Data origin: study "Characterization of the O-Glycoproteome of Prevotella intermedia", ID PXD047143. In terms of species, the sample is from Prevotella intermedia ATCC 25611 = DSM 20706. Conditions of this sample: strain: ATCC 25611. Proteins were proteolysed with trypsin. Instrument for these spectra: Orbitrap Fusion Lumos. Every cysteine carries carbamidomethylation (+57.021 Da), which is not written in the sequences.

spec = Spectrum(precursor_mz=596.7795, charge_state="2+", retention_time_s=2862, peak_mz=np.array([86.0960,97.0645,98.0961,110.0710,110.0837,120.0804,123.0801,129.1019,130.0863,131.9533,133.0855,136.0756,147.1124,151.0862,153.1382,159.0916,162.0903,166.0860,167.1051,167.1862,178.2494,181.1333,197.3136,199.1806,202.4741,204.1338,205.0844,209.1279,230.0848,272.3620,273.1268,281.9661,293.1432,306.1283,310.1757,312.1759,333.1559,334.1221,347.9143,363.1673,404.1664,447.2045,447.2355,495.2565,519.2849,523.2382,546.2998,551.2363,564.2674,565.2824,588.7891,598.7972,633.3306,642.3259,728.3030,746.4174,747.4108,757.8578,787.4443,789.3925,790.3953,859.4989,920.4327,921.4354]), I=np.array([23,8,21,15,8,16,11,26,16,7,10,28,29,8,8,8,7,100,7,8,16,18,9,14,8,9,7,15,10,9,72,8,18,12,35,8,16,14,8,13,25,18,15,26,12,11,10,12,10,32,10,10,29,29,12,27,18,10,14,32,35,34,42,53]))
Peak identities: y1 +K at 147.1124; y2 +Y at 310.1757; y4 +GQ at 495.2565; y5 +F at 642.3259; y6 +F at 789.3925; y7 +M at 920.4327; b2 +[Acetyl]-VM at 273.1268; b3 +M at 404.1664; b4 +F at 551.2363; y1-H2O at 129.1019; y1-NH3 at 130.0863; a4 at 523.2382; int(FGQ) at 333.1559; immonium F at 120.0804; immonium Y at 136.0756
Possible sequences:
  [Acetyl]-VMMFFGQYK | 85%
Mods: acetylation on the N-terminus; Mass error: -1.0 ppm; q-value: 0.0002